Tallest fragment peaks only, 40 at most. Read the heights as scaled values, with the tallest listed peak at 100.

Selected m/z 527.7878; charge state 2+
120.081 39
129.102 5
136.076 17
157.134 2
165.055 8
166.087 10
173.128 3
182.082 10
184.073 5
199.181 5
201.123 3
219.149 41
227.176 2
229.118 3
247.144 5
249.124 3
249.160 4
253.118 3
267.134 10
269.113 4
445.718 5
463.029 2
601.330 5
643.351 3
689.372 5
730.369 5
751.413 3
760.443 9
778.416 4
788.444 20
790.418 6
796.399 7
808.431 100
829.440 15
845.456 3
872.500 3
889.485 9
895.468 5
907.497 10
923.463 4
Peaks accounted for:
y1 166.087
y2 267.134
y6 751.413
y7 808.431
y8 907.497
b2 247.144
b6 689.372
b7 788.444
b8 889.485
y2-H2O 249.124
y7-H2O 790.418
a2 219.149
a7 760.443
TV-CO internal 173.128
TV internal 201.123
F immonium 120.081
Putative peptide: FVGQRTVTF [0.99]
PTMs: none | Calculated mass: 1053.5607 Da | Share of listed intensity explained: 69% | Bond coverage: 6 of 8 | Protein's organism: Homo sapiens | Measured neutral mass: 1053.561 Da

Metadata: Origin (species): Homo sapiens. Measurement was carried out with no protease digestion. What were the spectra measured on? Orbitrap Ascend.